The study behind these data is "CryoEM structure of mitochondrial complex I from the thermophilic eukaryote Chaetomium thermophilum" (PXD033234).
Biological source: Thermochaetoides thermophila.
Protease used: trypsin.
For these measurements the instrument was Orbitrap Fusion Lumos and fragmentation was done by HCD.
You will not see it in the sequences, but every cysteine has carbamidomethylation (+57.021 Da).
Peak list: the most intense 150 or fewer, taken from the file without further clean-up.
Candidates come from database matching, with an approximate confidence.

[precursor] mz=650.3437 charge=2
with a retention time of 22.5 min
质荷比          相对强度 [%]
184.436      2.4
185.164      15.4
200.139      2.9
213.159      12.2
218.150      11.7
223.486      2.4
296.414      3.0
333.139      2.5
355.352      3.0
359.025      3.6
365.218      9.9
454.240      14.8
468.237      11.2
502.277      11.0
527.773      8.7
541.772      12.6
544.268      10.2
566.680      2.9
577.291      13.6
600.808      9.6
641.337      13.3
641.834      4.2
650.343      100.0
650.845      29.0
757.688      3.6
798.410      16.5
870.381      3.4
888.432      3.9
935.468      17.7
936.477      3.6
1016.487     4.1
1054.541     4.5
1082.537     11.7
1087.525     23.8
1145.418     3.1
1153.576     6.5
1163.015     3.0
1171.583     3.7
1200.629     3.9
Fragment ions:
- 218.15: y2 +AK
- 365.22: y3 +F
- 502.28: y4 +H
- 888.43: y7 +DRD
- 1016.49: y8 +Q
- 1087.53: y9 +A
- 544.27: y9++
- 600.81: y10++ +L
- 213.16: b2 +VL
- 798.41: b7
- 935.47: b8 +H
- 468.24: b8++
- 1082.54: b9 +F
- 541.77: b9++
- 1153.58: b10 +A
- 577.29: b10++
- 200.14: y2-H2O
- 185.16: a2
- 1054.54: a9
- 641.34: parent-H2O++
- 650.34: parent++
- 641.83: parent-H2O++ isotope
- 650.85: parent++ isotope
- 936.48: b8 isotope
Candidate sequences:
1) VLAQDRDHFAK, 0.99
Calculated mass: 1298.6731 Da
Error: -0.2 ppm
Intensity explained: 85%
Backbone bonds with an ion: 8 of 10
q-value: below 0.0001
Protein's organism: Chaetomium thermophilum
Order not fixed by the main ion series: D5-D7